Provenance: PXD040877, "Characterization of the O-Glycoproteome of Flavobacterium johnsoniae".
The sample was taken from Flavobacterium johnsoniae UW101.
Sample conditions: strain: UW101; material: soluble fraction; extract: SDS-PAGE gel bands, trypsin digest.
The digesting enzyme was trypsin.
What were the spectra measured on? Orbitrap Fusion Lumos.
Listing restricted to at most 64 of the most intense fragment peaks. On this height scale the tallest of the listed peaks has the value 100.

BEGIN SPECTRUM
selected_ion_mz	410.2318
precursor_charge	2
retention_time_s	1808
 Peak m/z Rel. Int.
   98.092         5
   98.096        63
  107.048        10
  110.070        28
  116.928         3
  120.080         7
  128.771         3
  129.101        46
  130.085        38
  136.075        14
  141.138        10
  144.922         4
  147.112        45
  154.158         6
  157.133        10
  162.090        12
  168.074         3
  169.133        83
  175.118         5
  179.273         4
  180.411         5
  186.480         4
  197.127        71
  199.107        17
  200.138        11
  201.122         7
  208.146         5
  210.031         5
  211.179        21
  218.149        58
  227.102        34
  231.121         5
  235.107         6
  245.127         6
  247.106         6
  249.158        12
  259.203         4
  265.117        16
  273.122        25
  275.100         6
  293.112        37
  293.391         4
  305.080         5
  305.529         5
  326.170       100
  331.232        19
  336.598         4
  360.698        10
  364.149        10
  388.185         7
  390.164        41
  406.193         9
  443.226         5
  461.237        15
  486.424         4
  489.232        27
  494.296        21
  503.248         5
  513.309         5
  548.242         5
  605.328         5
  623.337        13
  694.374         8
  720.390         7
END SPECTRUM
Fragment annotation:
ion	m/z
y(1) +K	147.112
y(2) +A	218.149
y(3) +I	331.232
y(4) +Y	494.296
y(5) +E	623.337
y(6) +A	694.374
b(2) +[Delta:H(2)C(2)]-VA	197.127
b(3) +E	326.170
b(4) +Y	489.232
y(1)-H2O	129.101
y(1)-NH3	130.085
y(2)-H2O	200.138
y(2)-NH3	201.122
y(5)-H2O	605.328
a(1)	98.096
a(2)	169.133
a(4)	461.237
internal EY-CO	265.117
internal EY-H2O	275.100
internal EY	293.112
internal AEY	364.149
internal EYI-H2O	388.185
internal EYI	406.193
imm Y	136.075
Rank 1: [Delta:H(2)C(2)]-VAEYIAK [probable, 90%]
Mods: an acetaldehyde adduct on the N-terminus; Error: -5.8 ppm; Matched intensity: 67%; Cleavages seen: 6 of 6; Protein: Fumarate hydratase class II (fumC, A5FAJ1)